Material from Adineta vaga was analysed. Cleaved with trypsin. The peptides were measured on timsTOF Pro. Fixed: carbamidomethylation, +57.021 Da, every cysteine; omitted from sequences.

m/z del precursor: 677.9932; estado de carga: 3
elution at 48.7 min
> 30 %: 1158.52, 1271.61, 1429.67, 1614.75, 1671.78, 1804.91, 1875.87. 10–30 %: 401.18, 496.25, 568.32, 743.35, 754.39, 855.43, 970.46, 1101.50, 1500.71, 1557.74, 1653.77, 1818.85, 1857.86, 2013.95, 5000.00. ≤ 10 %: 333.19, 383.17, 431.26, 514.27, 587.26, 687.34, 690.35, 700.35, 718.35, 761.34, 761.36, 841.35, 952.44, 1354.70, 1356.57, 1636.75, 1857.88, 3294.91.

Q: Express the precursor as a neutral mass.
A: 2030.958 Da, obtained as 3 × (m/z − 1.00728).

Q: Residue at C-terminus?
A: K, lysine.

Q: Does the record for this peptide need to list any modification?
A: No, none to report.

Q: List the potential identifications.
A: GVGFGGGAGTLGMDTGEHLGNK - 99%

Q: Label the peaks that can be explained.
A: 431.26 (y4), 568.32 (y5), 743.35 (b10-H2O), 754.39 (y7), 761.36 (b10), 855.43 (y8), 970.46 (y9), 1101.50 (y10), 1158.52 (y11), 1271.61 (y12), 1429.67 (y14), 1500.71 (y15), 1557.74 (y16), 1614.75 (y17), 1653.77 (y18-H2O), 1671.78 (y18), 1818.85 (y19), 1857.86 (y20-H2O), 1875.87 (y20)

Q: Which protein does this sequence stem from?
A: LIM zinc-binding domain-containing protein (EDS130_LOCUS35649, A0A815LZR7, Adineta ricciae), residues 71 to 92 (not unique: other genes encoding it, 1).